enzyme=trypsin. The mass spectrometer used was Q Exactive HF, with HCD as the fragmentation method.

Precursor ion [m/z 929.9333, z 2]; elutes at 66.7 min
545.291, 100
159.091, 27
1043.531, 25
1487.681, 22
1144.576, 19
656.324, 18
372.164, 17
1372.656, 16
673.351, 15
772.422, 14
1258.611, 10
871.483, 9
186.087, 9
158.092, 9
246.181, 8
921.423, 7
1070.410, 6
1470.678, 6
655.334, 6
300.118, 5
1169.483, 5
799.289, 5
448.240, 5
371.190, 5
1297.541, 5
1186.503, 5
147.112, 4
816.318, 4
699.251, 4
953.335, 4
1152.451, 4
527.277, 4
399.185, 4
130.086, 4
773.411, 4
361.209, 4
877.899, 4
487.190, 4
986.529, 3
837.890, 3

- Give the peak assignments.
  - 130.086: y1-NH3
- 147.112: y1
- 158.092: a2
- 159.091: imm W
- 186.087: b2
- 246.181: y2
- 300.118: internal PSD
- 361.209: y3
- 371.190: internal GDVV
- 372.164: b3
- 399.185: internal PSDV
- 448.240: y4
- 487.190: b4
- 527.277: y5-H2O
- 545.291: y5
- 655.334: y6-H2O
- 656.324: y6-NH3
- 673.351: y6
- 772.422: y7
- 799.289: b7-NH3
- 816.318: b7
- 871.483: y8
- 921.423: p-NH3++
- 986.529: y9
- 1043.531: y10
- 1070.410: b10-NH3
- 1144.576: y11
- 1169.483: b11-NH3
- 1186.503: b11
- 1258.611: y12
- 1297.541: b12-NH3
- 1372.656: y13
- 1470.678: y14-NH3
- 1487.681: y14

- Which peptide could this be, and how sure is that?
  NAWDNNTGDVVQPSDVK
Confidence: confident, 99%